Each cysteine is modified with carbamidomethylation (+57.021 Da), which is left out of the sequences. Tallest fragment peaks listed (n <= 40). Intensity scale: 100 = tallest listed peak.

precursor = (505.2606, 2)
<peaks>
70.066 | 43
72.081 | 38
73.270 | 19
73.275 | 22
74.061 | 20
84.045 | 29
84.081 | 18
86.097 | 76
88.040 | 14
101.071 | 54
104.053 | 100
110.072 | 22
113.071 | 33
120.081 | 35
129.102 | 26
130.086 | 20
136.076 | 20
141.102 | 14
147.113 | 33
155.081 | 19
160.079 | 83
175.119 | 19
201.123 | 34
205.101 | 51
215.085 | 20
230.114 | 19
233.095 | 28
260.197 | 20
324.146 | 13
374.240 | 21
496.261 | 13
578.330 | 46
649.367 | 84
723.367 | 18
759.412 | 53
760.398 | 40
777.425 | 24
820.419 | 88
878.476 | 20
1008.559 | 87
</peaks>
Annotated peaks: 147.113 y1 | 260.197 y2 | 374.240 y3 | 578.330 y5 | 649.367 y6 | 777.425 y7 | 878.476 y8 | 233.095 b2 | 129.102 y1-H2O | 130.086 y1-NH3 | 760.398 y7-NH3 | 215.085 b2-H2O | 205.101 a2 | 496.261 precursor-H2O 2+ | 230.114 int TQ | 74.061 imm T | 84.045 imm Q-NH3 | 84.081 imm K-NH3 | 86.097 imm L/I | 101.071 imm Q | 104.053 imm M | 120.081 imm F
Peptide candidates:
1. MTQAGFNIK (0.99)
Chemical formula: C44H72N12O13S
Theoretical neutral mass: 1008.5063 Da
Order not fixed by the main ion series: G5-F6

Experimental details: This one is from Nematostella vectensis. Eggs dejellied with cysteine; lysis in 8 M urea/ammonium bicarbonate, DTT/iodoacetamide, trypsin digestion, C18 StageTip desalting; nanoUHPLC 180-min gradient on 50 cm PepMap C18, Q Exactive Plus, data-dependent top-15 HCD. Protein digestion was performed with trypsin. The peak lists were processed by MaxQuant, which moves fragments of known charge to their 1+ m/z.